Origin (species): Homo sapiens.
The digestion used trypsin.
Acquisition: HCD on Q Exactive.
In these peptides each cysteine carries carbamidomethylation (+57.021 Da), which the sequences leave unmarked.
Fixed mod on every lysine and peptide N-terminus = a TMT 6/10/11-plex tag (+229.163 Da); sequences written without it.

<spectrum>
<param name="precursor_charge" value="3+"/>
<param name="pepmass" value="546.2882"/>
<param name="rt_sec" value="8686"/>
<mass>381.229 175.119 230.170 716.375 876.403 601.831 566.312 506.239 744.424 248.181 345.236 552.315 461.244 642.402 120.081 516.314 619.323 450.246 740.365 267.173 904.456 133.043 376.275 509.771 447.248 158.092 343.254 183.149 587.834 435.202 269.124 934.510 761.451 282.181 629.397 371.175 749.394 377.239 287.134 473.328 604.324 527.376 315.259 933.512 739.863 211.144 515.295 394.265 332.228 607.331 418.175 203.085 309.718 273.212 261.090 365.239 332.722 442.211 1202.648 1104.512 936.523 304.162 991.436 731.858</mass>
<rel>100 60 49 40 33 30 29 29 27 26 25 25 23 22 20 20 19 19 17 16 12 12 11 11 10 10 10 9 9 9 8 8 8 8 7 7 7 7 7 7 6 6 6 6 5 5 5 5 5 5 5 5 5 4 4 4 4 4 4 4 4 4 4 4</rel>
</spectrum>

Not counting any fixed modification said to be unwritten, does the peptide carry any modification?
No, none.

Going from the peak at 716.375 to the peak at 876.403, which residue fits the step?
The gap amounts to 160.028; the matching residue is cysteine (C) with carbamidomethylation at residue mass 160.031.

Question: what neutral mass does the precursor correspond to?
1635.843 Da, which is the difference m/z − 1.00728 multiplied by 3.

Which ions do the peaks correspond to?
120.081 (immonium F), 133.043 (immonium C(cam)), 158.092 (y1-NH3), 175.119 (y1), 183.149 (PL-CO internal), 203.085 (AM internal), 211.144 (PL internal), 230.170 (whole tag), 261.090 (ME internal), 267.173 (b2++), 282.181 (PLA internal), 287.134 (y2-NH3), 304.162 (y2), 371.175 (CPL internal), 377.239 (b1), 381.229 (b4++), 418.175 (y3-NH3), 435.202 (y3), 442.211 (CPLA internal), 461.244 (b5++), 506.239 (y4), 509.771 (b6++), 516.314 (b2-NH3), 566.312 (b7++), 601.831 (b8++), 619.323 (y5), 629.397 (b3-NH3), 716.375 (y6), 744.424 (b4-NH3), 761.451 (b4), 876.403 (y7), 904.456 (b5-NH3), 991.436 (y8), 1104.512 (y9), 1202.648 (b8)

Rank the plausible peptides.
FRLDCPLAMER [firm]

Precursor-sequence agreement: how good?
Using the theoretical m/z of 546.2882, one obtains an error of 0.0 ppm.

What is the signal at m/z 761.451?
Peak at m/z 761.451, assigned b4: the first 4 residues (FRLD), charge 1+.

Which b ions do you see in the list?
b1, b2, b4, b5, b6, b7 and b8.